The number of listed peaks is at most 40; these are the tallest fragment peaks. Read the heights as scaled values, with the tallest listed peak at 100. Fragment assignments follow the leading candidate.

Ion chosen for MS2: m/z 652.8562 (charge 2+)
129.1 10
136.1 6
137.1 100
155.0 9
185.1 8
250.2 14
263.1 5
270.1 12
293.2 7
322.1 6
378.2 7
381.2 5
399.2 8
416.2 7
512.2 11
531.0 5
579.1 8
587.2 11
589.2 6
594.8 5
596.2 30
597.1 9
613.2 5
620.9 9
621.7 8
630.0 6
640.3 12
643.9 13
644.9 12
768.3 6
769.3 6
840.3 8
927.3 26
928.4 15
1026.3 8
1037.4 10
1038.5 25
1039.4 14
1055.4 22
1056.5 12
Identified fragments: 155.0 y1 +K[+8.0142]; 270.1 y2 +D; 399.2 y3 +E; 512.2 y4 +L; 640.3 y5 +Q; 769.3 y6 +E; 840.3 y7 +A; 927.3 y8 +S; 1055.4 y9 +Q; 596.2 y10^2+ +K[+8.0142]; 250.2 b2 +IK[+8.0142]; 378.2 b3 +Q; 137.1 y1-H2O; 381.2 y3-H2O; 1037.4 y9-H2O; 1038.5 y9-NH3; 587.2 y10-H2O^2+; 643.9 precursor-H2O^2+; 928.4 y8 M+1; 1039.4 y9-NH3 M+1; 1056.5 y9 M+1
Ranked matches:
  IK[+8.0142]QSAEQLEDK[+8.0142]	0.99
Modified residues: a heavy SILAC label on K2 and a heavy SILAC label on K11; Elemental formula: C42[13C]12H93N11[15N]4O21; Monoisotopic mass: 1303.6954 Da; Mass error: +1.8 ppm; Share of listed intensity explained: 73%; Backbone bonds with an ion: 10 of 10; Protein: Phosphoacetylglucosamine mutase (PGM3, O95394); Taxon: Homo sapiens; Measured neutral mass: 1303.698 Da

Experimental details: Sample organism: Homo sapiens. MS used: Orbitrap Fusion. Fragments were measured at unit resolution, so match them within 0.5 m/z.